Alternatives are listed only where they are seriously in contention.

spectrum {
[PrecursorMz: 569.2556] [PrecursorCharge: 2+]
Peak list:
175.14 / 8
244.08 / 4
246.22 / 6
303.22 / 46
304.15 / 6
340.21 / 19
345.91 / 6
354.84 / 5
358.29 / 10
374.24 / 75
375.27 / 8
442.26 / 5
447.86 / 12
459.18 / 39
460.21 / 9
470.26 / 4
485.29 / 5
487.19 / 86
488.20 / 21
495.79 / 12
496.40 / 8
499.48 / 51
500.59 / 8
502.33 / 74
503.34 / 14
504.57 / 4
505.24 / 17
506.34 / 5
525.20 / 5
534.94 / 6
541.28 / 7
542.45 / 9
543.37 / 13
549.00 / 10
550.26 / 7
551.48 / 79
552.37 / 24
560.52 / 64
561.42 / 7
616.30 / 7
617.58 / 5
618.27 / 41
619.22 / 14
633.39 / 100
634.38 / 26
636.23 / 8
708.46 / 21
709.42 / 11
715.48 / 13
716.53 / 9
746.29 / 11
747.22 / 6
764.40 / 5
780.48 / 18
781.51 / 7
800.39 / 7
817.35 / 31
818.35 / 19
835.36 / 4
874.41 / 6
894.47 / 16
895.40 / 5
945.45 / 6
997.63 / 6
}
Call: ENNFMQAGAR [99%]
Monoisotopic mass: 1136.5033 Da | Mass error: -5.8 ppm | Share of listed intensity explained: 62% | Backbone bonds with an ion: 8 of 9 | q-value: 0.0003
Ions assigned: y(1) +R (175.14), y(2) +A (246.22), y(3) +G (303.22), y(4) +A (374.24), y(5) +Q (502.33), y(6) +M (633.39), y(7) +F (780.48), y(8) +N (894.47), y(8)²⁺ (447.86), b(2) +EN (244.08), b(3) +N (358.29), b(4) +F (505.24), b(5) +M (636.23), b(6) +Q (764.40), b(7) +A (835.36), y(5)-NH3 (485.29), y(6)-NH3 (616.30), b(3)-H2O (340.21), b(4)-H2O (487.19), b(5)-H2O (618.27), b(6)-H2O (746.29), b(7)-H2O (817.35), b(8)-H2O (874.41), b(9)-H2O (945.45), parent-H2O²⁺ (560.52), y(4) isotope (375.27), y(5) isotope (503.34), b(4) isotope (506.34), y(6) isotope (634.38), y(7) isotope (781.51), y(8) isotope (895.40)

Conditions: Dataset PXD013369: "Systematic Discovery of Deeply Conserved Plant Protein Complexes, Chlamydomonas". Source species: Chlamydomonas reinhardtii. Recorded for this sample: run type: fraction series; strain: UTEX 2337 (cell wall-less); material: whole cells; extract: nuclear extract (CelLytic PN kit); method: size exclusion fractionation (BioSep-SEC-s4000), Orbitrap Fusion; fraction: 34. The proteins underwent trypsin digestion. Fragment m/z values are accurate only to about 0.5.